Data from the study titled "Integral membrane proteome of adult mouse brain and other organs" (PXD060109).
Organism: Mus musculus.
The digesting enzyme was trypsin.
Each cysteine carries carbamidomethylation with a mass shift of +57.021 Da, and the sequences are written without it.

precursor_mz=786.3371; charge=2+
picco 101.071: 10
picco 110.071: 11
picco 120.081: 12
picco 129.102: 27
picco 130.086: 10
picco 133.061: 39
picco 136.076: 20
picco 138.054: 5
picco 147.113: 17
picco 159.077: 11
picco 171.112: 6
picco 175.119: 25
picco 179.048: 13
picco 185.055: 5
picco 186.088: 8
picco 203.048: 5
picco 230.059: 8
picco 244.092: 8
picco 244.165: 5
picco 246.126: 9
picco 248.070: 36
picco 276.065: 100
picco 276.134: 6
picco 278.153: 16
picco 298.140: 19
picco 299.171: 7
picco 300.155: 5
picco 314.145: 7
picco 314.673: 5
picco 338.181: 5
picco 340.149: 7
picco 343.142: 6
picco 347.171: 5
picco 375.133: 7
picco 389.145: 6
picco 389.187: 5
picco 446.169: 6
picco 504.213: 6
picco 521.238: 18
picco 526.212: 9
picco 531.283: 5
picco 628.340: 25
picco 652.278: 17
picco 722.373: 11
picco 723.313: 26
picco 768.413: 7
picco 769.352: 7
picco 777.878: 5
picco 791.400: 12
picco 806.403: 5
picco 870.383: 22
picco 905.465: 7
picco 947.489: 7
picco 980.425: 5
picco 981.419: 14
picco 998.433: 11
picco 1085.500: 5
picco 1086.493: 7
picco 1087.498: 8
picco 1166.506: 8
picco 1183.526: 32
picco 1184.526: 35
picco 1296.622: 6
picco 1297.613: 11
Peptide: N(+0.98)CIGQQFAMNEMK
Posterior probability: 0.99
Modifications: deamidation on N1; Formula: C64H102N18O22S3; Theoretical neutral mass: 1570.6578 Da; Error: +1.2 ppm; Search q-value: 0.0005; Species: Mus musculus; Measured neutral mass: 1570.660 Da
Explained peaks:
picco 101.071: 10 [immonium Q]
picco 110.071: 11 [n/a]
picco 120.081: 12 [immonium F]
picco 129.102: 27 [y1-H2O]
picco 130.086: 10 [y1-NH3]
picco 133.061: 39 [n/a]
picco 136.076: 20 [n/a]
picco 138.054: 5 [n/a]
picco 147.113: 17 [y1]
picco 159.077: 11 [n/a]
picco 171.112: 6 [internal-IG]
picco 175.119: 25 [n/a]
picco 179.048: 13 [n/a]
picco 185.055: 5 [n/a]
picco 186.088: 8 [internal-GQ]
picco 203.048: 5 [n/a]
picco 230.059: 8 [n/a]
picco 244.092: 8 [internal-NE]
picco 244.165: 5 [n/a]
picco 246.126: 9 [n/a]
picco 248.070: 36 [a2]
picco 276.065: 100 [b2]
picco 276.134: 6 [internal-QF]
picco 278.153: 16 [y2]
picco 298.140: 19 [n/a]
picco 299.171: 7 [internal-IGQ]
picco 300.155: 5 [n/a]
picco 314.145: 7 [internal-GQQ]
picco 314.673: 5 [n/a]
picco 338.181: 5 [n/a]
picco 340.149: 7 [n/a]
picco 343.142: 6 [n/a]
picco 347.171: 5 [internal-QFA]
picco 375.133: 7 [internal-MNE]
picco 389.145: 6 [b3]
picco 389.187: 5 [y3-H2O]
picco 446.169: 6 [b4]
picco 504.213: 6 [y4-NH3]
picco 521.238: 18 [y4]
picco 526.212: 9 [n/a]
picco 531.283: 5 [n/a]
picco 628.340: 25 [n/a]
picco 652.278: 17 [y5]
picco 722.373: 11 [n/a]
picco 723.313: 26 [y6]
picco 768.413: 7 [n/a]
picco 769.352: 7 [n/a]
picco 777.878: 5 [n/a]
picco 791.400: 12 [n/a]
picco 806.403: 5 [n/a]
picco 870.383: 22 [y7]
picco 905.465: 7 [n/a]
picco 947.489: 7 [n/a]
picco 980.425: 5 [y8-H2O]
picco 981.419: 14 [y8-NH3]
picco 998.433: 11 [y8]
picco 1085.500: 5 [n/a]
picco 1086.493: 7 [n/a]
picco 1087.498: 8 [n/a]
picco 1166.506: 8 [y10-NH3]
picco 1183.526: 32 [y10]
picco 1184.526: 35 [y10 iso1]
picco 1296.622: 6 [n/a]
picco 1297.613: 11 [n/a]